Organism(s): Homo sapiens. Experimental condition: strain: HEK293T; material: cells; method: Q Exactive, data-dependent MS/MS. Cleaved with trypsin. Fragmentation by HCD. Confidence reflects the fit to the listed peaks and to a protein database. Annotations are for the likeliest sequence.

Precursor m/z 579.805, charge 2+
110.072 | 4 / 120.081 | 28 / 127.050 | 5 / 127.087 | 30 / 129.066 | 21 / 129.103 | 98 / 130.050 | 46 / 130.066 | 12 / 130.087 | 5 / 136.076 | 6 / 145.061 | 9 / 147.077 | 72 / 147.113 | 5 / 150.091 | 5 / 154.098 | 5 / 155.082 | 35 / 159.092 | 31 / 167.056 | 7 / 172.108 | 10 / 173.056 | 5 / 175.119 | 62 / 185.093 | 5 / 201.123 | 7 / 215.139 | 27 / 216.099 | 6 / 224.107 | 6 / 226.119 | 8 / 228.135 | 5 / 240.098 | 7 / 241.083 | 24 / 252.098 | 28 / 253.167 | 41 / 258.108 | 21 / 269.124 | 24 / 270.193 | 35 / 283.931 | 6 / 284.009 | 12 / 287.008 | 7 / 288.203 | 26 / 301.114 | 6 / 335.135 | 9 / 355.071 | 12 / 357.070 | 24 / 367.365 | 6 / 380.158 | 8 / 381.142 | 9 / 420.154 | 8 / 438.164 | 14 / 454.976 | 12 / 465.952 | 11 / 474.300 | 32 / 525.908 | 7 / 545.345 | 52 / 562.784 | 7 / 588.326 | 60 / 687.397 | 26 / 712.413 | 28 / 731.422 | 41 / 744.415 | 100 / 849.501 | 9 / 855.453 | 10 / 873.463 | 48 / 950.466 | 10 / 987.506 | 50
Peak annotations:
  175.119 y1 +R
  288.203 y2 +L
  588.326 y4 +NW
  687.397 y5 +V
  744.415 y6 +G
  873.463 y7 +E
  987.506 y8 +N
  172.108 b1 +[Carbamyl]-K
  270.193 y2-H2O
  855.453 y7-H2O
  269.124 b2-NH3
  301.114 int. NEG
  159.092 immonium W
ID: [Carbamyl]-KNEGVNWLR [firm]
Explained intensity: 35%; Backbone bonds with an ion: 7 of 8